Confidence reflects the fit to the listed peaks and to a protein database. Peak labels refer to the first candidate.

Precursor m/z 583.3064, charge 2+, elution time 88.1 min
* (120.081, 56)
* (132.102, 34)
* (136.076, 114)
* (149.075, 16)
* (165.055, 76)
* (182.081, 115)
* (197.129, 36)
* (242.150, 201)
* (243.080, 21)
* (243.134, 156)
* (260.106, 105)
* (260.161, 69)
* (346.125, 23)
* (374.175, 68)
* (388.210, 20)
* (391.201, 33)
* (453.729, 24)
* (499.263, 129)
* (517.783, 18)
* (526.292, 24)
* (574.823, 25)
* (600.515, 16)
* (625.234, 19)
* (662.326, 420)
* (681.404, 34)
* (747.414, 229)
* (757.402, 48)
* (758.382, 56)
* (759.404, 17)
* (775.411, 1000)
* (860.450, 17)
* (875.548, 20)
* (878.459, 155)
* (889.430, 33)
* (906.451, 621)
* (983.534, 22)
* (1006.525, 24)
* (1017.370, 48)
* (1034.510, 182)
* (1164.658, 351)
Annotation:
132.102 → y1+
260.161 → y2+
391.201 → y3+
499.263 → b4+
662.326 → b5+
775.411 → b6+
388.210 → b6++
906.451 → b7+
453.729 → b7++
1034.510 → b8+
242.150 → y2-H2O+
243.134 → y2-NH3+
374.175 → y3-NH3+
757.402 → b6-H2O+
758.382 → b6-NH3+
889.430 → b7-NH3+
747.414 → a6+
878.459 → a7+
260.106 → internal-MQ
136.076 → imm(Y)
Likeliest peptide: QRVDYIMQL, near certain
Precursor mass error: +1.8 ppm
Intensity explained: 79%
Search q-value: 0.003
From protein: Ubiquitin carboxyl-terminal hydrolase 5 (USP5, P45974)
Measured neutral mass: 1164.598 Da
Stretches of unproven order: Q1-D4

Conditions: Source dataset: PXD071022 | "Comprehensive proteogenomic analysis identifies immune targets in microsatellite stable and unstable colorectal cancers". Origin (species): Homo sapiens. Experimental condition: material: primary tumor tissue (colon); clinical group: colorectal adenocarcinoma; extract: HLA class I peptides (W6/32 immunoprecipitation). A protease was not used on the sample before the peptides were measured. Instrument of acquisition: Orbitrap Ascend.